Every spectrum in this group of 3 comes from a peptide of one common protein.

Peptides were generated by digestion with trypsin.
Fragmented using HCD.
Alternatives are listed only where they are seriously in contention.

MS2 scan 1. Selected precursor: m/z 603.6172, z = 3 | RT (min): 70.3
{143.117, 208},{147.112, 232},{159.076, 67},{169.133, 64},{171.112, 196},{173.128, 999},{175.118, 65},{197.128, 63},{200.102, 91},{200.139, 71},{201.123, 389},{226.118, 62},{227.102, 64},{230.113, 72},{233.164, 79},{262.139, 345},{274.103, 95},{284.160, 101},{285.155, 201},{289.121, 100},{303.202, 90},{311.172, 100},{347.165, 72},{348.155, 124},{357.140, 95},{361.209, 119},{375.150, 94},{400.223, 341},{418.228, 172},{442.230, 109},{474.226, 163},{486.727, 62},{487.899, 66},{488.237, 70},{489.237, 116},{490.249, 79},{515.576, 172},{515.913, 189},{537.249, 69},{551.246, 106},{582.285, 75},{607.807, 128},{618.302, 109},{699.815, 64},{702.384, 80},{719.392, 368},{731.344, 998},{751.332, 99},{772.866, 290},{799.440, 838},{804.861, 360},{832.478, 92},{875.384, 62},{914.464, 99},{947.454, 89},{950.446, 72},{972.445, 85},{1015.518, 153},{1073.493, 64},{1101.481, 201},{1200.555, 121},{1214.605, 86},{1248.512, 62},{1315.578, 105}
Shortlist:
1. SIM(+15.99)PEERPSFEEVDK [99%]
Peaks accounted for:
m/z 147.11: y1
m/z 262.14: y2
m/z 361.21: y3
m/z 490.25: y4
m/z 950.45: y8
m/z 618.30: y10++
m/z 731.34: y12++
m/z 487.90: y12+++
m/z 804.86: y13++
m/z 201.12: b2
m/z 348.16: b3
m/z 772.87: y13-CH4SO++
m/z 284.16: b3-CH4SO
m/z 173.13: a2
m/z 582.29: parent-CH4SO+++
m/z 488.24: y12+++ M+1

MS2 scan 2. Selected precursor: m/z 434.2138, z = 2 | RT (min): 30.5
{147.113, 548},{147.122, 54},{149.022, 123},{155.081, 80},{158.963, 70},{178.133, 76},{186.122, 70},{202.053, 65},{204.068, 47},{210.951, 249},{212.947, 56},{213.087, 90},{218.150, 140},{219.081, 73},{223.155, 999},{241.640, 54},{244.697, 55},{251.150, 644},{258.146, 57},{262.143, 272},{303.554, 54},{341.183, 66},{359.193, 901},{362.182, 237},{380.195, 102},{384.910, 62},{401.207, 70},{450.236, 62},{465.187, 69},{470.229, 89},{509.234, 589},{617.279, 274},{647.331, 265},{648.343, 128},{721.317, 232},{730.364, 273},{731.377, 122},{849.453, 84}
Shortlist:
1. HIEEPDK [99%]
Peaks accounted for:
m/z 147.11: y1
m/z 262.14: y2
m/z 359.19: y3
m/z 617.28: y5
m/z 730.36: y6
m/z 251.15: b2
m/z 380.20: b3
m/z 509.23: b4
m/z 721.32: b6
m/z 341.18: y3-H2O
m/z 470.23: y4-H2O
m/z 362.18: b3-H2O
m/z 223.16: a2
m/z 213.09: PD internal

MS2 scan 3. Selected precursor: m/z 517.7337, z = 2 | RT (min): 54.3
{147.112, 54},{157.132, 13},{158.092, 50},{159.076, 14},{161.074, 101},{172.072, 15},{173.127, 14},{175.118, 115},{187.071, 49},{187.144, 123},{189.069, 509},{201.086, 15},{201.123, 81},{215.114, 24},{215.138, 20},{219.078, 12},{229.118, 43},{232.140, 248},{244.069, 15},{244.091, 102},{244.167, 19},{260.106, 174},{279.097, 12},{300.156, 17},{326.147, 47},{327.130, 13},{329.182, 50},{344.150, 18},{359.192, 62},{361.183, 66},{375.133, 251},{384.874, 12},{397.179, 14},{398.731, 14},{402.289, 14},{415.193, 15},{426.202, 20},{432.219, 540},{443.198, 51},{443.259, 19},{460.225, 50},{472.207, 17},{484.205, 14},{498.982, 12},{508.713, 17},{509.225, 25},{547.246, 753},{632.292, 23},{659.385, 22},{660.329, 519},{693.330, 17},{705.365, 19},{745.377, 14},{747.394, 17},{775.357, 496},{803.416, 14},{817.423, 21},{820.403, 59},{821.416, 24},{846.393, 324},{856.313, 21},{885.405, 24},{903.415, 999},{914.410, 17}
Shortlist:
1. MGADIDAEGR [99%]
Peaks accounted for:
m/z 175.12: y1
m/z 232.14: y2
m/z 361.18: y3
m/z 432.22: y4
m/z 547.25: y5
m/z 660.33: y6
m/z 775.36: y7
m/z 846.39: y8
m/z 903.42: y9
m/z 189.07: b2
m/z 260.11: b3
m/z 375.13: b4
m/z 158.09: y1-NH3
m/z 215.11: y2-NH3
m/z 415.19: y4-NH3
m/z 885.41: y9-H2O
m/z 161.07: a2
m/z 159.08: AD-CO internal
m/z 187.07: AD internal
m/z 201.09: AE internal
m/z 201.12: DI-CO internal
m/z 229.12: DI internal
m/z 244.09: GAD internal
m/z 300.16: ADI internal

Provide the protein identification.
Flagellar motor stator protein MotA (B9G79_03130, A0A1Z3N593, Bdellovibrio bacteriovorus).

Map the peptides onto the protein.
HIEEPDK (101-107), MGADIDAEGR (228-237), SIMPEERPSFEEVDK (265-279).

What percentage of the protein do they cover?
The protein has 288 residues and they cover 32 of them (11%).